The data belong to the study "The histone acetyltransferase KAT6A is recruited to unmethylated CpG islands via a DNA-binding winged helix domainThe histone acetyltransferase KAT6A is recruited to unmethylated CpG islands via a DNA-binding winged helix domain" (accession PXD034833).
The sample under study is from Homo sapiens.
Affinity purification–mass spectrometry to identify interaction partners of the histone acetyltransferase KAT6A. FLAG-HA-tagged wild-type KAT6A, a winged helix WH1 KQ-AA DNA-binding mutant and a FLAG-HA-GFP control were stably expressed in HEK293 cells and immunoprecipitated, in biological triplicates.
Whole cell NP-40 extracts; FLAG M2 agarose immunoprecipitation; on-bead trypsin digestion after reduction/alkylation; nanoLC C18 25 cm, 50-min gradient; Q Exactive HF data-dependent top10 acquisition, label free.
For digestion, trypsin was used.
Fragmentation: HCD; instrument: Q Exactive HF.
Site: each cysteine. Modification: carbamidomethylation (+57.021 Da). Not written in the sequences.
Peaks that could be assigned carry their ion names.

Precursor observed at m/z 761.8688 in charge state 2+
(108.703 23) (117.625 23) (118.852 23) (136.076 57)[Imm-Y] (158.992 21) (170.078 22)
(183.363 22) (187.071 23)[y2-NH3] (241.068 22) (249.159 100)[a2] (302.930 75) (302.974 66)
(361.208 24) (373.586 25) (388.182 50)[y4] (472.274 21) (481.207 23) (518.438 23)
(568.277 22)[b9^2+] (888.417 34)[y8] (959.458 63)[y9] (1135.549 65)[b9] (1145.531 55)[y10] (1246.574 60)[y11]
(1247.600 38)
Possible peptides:
  YLTWASRQEPSQG, 0.90
Mods: none; Monoisotopic mass: 1521.7212 Da; Precursor mass error: +1.2 ppm; Backbone bonds with an ion: 5 of 12; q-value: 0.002; Measured neutral mass: 1521.723 Da; Cleavage: one end was not made by the enzyme